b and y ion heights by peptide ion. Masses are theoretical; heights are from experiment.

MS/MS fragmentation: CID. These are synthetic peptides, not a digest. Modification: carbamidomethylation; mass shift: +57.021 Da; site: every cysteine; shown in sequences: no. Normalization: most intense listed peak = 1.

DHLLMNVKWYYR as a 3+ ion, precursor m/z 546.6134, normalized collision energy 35
    175.119 0.009 [y_1]
    251.126 0.003 [y_3 2+]
    253.093 0.215 [b_2]
    338.182 0.026 [y_2]
    344.166 0.028 [y_4 2+]
    362.676 0.006 [b_6 2+]
    366.177 0.113 [b_3]
    408.214 0.056 [y_5 2+]
    412.210 0.002 [b_7 2+]
    457.748 0.019 [y_6 2+]
    479.261 0.040 [b_4]
    501.246 0.094 [y_3]
    514.769 0.023 [y_7 2+]
    569.297 0.016 [b_9 2+]
    580.289 0.132 [y_8 2+]
    610.302 0.028 [b_5]
    636.832 0.478 [y_9 2+]
    687.325 0.350 [y_4]
    693.374 1.000 [y_10 2+]
    724.345 0.070 [b_6]
    732.361 0.005 [b_11 2+]
    815.420 0.072 [y_5]
    823.413 0.138 [b_7]
    914.488 0.006 [y_6]
    951.508 0.014 [b_8]
    1028.531 0.006 [y_7]
    1137.587 0.001 [b_9]
    1159.572 0.002 [y_8]

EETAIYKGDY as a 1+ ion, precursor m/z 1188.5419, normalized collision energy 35
    354.130 0.005 [y_3]
    360.140 0.005 [b_3]
    431.177 0.067 [b_4]
    482.225 0.423 [y_4]
    544.261 0.161 [b_5]
    645.288 0.853 [y_5]
    707.325 0.242 [b_6]
    758.372 0.172 [y_6]
    829.409 0.105 [y_7]
    835.420 0.072 [b_7]
    892.441 0.288 [b_8]
    930.457 0.292 [y_8]
    1007.468 1.000 [b_9]
    1059.499 0.064 [y_9]

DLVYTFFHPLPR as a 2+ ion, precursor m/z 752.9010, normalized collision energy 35
    229.118 0.074 [b_2]
    272.172 0.080 [y_2]
    328.187 0.126 [b_3]
    383.722 0.011 [y_6 2+]
    385.256 0.038 [y_3]
    482.309 1.000 [y_4]
    491.250 0.034 [b_4]
    507.780 0.094 [y_8 2+]
    512.250 0.008 [b_8 2+]
    560.777 0.005 [b_9 2+]
    589.311 0.345 [y_9 2+]
    592.298 0.047 [b_5]
    619.367 0.668 [y_5]
    638.846 0.437 [y_10 2+]
    665.845 0.004 [b_11 2+]
    695.388 0.136 [y_11 2+]
    739.366 0.037 [b_6]
    766.436 0.494 [y_6]
    886.435 0.096 [b_7]
    913.504 0.499 [y_7]
    1014.552 0.529 [y_8]
    1023.493 0.447 [b_8]
    1120.546 0.027 [b_9]
    1177.615 0.425 [y_9]
    1233.630 0.153 [b_10]
    1276.684 0.047 [y_10]
    1330.683 0.011 [b_11]